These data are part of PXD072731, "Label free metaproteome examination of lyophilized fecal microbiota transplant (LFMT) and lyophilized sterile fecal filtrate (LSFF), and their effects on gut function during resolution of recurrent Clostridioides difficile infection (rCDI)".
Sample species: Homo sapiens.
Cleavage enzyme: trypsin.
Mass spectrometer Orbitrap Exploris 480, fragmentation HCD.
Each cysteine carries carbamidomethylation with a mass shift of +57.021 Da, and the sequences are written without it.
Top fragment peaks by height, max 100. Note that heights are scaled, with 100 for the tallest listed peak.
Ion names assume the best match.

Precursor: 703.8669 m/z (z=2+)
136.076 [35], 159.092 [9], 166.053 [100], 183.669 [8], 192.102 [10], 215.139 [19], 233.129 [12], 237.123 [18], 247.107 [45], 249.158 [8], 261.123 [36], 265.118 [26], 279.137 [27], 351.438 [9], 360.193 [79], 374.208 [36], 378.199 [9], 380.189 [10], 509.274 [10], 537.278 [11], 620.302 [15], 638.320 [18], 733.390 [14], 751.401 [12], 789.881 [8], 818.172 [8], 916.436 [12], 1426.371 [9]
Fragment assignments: 166.053: y1 +M(ox) | 279.137: y2 +L | 380.189: y3 +T | 916.436: y7 | 265.118: b2 +YT | 378.199: b3 +L | 751.401: b6 +LPY | 215.139: y2-CH4SO | 638.320: y5-H2O | 247.107: b2-H2O | 360.193: b3-H2O | 733.390: b6-H2O | 237.123: a2 | 233.129: internal PY-CO | 261.123: internal PY | 374.208: internal LPY | 136.076: Imm-Y
Candidate: YTLLPYLYTLM(ox) - 99%
Modified residues: oxidation on M11
Formula: C69H103N11O18S
Precursor mass error: -0.8 ppm
Explained intensity: 83%
Bond coverage: 7 of 10
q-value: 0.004
Cleavage: one end was not made by the enzyme
Residues whose order the peaks leave open: Y1-T2, P5-Y6, L7-Y8